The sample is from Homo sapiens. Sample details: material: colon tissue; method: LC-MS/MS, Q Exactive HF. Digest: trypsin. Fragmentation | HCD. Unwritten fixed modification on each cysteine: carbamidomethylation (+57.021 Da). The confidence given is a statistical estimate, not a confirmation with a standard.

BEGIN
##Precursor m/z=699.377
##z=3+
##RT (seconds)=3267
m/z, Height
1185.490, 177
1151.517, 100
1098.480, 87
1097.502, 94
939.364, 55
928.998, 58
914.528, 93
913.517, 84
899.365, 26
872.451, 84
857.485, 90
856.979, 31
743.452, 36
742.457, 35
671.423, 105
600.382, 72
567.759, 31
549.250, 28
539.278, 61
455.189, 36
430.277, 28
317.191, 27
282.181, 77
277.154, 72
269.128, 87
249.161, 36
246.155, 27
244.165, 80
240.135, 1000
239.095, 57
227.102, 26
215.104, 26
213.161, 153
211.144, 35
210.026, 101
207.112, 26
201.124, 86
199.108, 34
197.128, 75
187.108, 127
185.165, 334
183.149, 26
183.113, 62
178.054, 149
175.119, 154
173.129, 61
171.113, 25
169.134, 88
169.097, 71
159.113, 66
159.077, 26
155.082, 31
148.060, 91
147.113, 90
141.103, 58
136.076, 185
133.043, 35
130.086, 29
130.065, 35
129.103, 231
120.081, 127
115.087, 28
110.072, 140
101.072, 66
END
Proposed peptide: [+43.0058]-VDSLLKYTGYGNAAGLLAAR
Estimated confidence: probable, 90%
Next best: n/a
Calculated mass: 2095.1062 Da
Protein's organism: Homo sapiens
Neutral mass: 2095.109 Da
Peak labels: 115.087 a1+; 136.076 imm Y; 175.119 y1+; 246.155 y2+; 317.191 y3+; 430.277 y4+; 600.382 y6+; 671.423 y7+; 742.457 y8+; 913.517 y10+; 914.528 y10+ isotope